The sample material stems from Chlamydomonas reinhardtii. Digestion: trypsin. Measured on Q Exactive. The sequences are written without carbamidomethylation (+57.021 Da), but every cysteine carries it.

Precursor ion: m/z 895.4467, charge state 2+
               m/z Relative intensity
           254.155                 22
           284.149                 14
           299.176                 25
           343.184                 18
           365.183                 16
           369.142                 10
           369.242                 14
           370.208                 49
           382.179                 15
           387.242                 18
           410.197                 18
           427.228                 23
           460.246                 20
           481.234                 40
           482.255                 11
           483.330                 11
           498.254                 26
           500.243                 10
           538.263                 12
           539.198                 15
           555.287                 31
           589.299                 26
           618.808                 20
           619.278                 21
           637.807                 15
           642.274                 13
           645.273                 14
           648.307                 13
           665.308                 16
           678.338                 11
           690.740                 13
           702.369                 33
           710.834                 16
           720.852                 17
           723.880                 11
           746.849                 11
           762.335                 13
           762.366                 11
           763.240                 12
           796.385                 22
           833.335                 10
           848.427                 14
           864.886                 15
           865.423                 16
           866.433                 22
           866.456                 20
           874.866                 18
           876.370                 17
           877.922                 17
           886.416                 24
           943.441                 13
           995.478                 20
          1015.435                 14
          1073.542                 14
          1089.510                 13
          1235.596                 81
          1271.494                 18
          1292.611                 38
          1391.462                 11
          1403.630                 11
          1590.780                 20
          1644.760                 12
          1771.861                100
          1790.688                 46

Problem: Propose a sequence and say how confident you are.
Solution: QAVAQGPGSEYLEQGQK - 99%

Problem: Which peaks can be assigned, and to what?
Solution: 299.176 is b3, 370.208 is b4, 460.246 is y4, 481.234 is b5-17, 538.263 is b6-17, 555.287 is b6, 589.299 is y5, 637.807 is y12-18^2+, 702.369 is y6, 710.834 is y13^2+, 796.385 is b9, 848.427 is y7-17, 1235.596 is y11, 1292.611 is y12, 1403.630 is y13-17, 1590.780 is y15, 1644.760 is y16-17

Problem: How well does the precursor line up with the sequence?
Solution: The calculated m/z equals 895.4394; accordingly, the error equals +8.2 ppm.